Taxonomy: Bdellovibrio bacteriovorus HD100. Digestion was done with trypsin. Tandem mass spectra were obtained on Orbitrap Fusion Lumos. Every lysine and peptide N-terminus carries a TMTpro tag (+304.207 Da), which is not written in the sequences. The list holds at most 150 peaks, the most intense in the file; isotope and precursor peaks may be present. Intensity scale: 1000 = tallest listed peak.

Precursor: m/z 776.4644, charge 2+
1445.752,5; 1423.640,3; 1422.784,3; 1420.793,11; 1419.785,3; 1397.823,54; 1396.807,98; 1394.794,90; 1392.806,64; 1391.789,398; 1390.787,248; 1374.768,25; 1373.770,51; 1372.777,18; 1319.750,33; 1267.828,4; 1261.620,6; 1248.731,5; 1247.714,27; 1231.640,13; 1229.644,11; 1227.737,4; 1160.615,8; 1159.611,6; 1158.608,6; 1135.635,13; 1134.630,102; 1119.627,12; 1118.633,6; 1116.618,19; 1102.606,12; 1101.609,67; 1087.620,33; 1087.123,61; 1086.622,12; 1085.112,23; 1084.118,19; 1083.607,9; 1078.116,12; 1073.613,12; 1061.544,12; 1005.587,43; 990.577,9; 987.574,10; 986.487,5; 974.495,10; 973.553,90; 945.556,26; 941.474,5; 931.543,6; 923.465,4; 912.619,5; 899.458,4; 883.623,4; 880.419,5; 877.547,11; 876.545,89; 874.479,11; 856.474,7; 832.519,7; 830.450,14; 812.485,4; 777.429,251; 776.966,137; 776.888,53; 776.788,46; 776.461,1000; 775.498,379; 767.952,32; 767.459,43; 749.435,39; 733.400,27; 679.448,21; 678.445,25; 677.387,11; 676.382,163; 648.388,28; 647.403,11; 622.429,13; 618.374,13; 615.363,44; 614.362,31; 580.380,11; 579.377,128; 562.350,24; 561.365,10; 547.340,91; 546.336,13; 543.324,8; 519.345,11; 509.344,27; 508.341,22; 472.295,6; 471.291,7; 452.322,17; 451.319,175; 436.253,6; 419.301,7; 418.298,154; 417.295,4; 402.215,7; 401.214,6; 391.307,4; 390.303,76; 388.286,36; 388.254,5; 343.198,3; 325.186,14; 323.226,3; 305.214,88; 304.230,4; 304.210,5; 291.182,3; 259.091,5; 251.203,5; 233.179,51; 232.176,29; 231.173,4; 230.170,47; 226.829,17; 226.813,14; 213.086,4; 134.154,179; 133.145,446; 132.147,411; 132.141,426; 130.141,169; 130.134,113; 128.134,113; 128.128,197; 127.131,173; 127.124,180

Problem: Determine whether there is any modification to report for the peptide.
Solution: No reportable modification.

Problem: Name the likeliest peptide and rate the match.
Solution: IEETPVQK [99%]

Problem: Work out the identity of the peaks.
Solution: 776.46 (precursor(2+)), 133.15 (reporter ion), 132.14 (reporter ion), 132.15 (reporter ion), 128.13 (reporter ion), 127.12 (reporter ion), 134.15 (reporter ion), 451.32 (y1), 127.13 (reporter ion), 130.14 (reporter ion), 676.38 (b3), 418.30 (b1), 776.97 (precursor(2+) isotope), 579.38 (y2), 128.13 (reporter ion), 130.13 (reporter ion), 1134.63 (y7), 547.34 (b2), 973.55 (b6), 876.55 (y5), 305.21 (tag ion), 390.30 (a1), 1101.61 (b7), 767.46 (precursor-H2O(2+)), 1005.59 (y6), 648.39 (a3), 945.56 (a6), 678.45 (y3), 562.35 (y2-NH3), 679.45 (y3 isotope), 1116.62 (y7-H2O), 452.32 (y1 isotope), 325.19 (PVQ internal), 1135.64 (y7 isotope), 1073.61 (a7), 1102.61 (b7 isotope), 580.38 (y2 isotope), 519.35 (a2), 677.39 (b3 isotope), 877.55 (y5 isotope), 874.48 (b5), 987.57 (y6-H2O), 561.37 (y2-H2O), 1083.61 (b7-H2O), 856.47 (b5-H2O), 419.30 (b1 isotope), 388.25 (y4(2+)), 259.09 (EE internal), 391.31 (a1 isotope)

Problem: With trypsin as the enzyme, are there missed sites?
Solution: Zero.

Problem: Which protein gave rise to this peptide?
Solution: Lon protease 2 (lon2, Q6MGP8), residues 120 to 127.